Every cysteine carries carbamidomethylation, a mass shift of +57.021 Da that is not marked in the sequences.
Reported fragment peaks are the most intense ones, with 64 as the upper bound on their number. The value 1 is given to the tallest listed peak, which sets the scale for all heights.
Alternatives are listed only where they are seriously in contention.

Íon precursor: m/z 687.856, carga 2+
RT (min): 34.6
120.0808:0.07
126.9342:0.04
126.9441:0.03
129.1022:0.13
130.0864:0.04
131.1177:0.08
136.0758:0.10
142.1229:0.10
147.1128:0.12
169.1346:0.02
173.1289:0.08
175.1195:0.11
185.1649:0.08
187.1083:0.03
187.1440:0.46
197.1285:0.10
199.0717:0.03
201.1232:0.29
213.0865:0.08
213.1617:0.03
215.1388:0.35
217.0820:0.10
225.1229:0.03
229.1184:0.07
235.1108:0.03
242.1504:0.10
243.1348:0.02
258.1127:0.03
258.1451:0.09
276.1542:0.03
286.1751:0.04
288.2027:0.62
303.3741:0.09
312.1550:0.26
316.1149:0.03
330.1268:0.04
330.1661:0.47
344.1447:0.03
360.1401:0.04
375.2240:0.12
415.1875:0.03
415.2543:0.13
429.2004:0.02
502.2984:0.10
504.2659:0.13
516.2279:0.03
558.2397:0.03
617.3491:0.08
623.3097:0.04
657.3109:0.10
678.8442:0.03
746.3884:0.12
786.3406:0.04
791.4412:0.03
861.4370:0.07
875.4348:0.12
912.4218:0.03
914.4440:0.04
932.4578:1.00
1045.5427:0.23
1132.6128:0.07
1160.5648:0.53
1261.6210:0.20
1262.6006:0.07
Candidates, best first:
1. ITDIGEEIEVEK (almost certain, 99%)
Mods: none | Molecular formula: C59H99N13O24 | Calculated monoisotopic mass: 1373.6926 Da | Explained intensity: 67% | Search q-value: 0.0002 | Neutral mass: 1373.697 Da
Ion assignments:
120.0808:0.07 <?>
126.9342:0.04 <?>
126.9441:0.03 <?>
129.1022:0.13 <y1-H2O>
130.0864:0.04 <y1-NH3>
131.1177:0.08 <?>
136.0758:0.10 <?>
142.1229:0.10 <?>
147.1128:0.12 <y1>
169.1346:0.02 <?>
173.1289:0.08 <?>
175.1195:0.11 <?>
185.1649:0.08 <?>
187.1083:0.03 <?>
187.1440:0.46 <a2>
197.1285:0.10 <b2-H2O>
199.0717:0.03 <int. TD-H2O>
201.1232:0.29 <int. DI-CO>
213.0865:0.08 <?>
213.1617:0.03 <?>
215.1388:0.35 <b2>
217.0820:0.10 <int. TD>
225.1229:0.03 <int. EI-H2O>
229.1184:0.07 <int. DI>
235.1108:0.03 <?>
242.1504:0.10 <?>
243.1348:0.02 <int. EI>
258.1127:0.03 <?>
258.1451:0.09 <y2-H2O>
276.1542:0.03 <y2>
286.1751:0.04 <?>
288.2027:0.62 <?>
303.3741:0.09 <?>
312.1550:0.26 <b3-H2O>
316.1149:0.03 <int. GEE>
330.1268:0.04 <?>
330.1661:0.47 <b3>
344.1447:0.03 <?>
360.1401:0.04 <?>
375.2240:0.12 <y3>
415.1875:0.03 <?>
415.2543:0.13 <?>
429.2004:0.02 <int. IGEE>
502.2984:0.10 <?>
504.2659:0.13 <y4>
516.2279:0.03 <?>
558.2397:0.03 <?>
617.3491:0.08 <y5>
623.3097:0.04 <?>
657.3109:0.10 <?>
678.8442:0.03 <precursor-H2O²⁺>
746.3884:0.12 <y6>
786.3406:0.04 <?>
791.4412:0.03 <?>
861.4370:0.07 <?>
875.4348:0.12 <y7>
912.4218:0.03 <?>
914.4440:0.04 <y8-H2O>
932.4578:1.00 <y8>
1045.5427:0.23 <y9>
1132.6128:0.07 <?>
1160.5648:0.53 <y10>
1261.6210:0.20 <y11>
1262.6006:0.07 <?>

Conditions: Proteolytic enzyme: trypsin. The peptide ions were fragmented by HCD.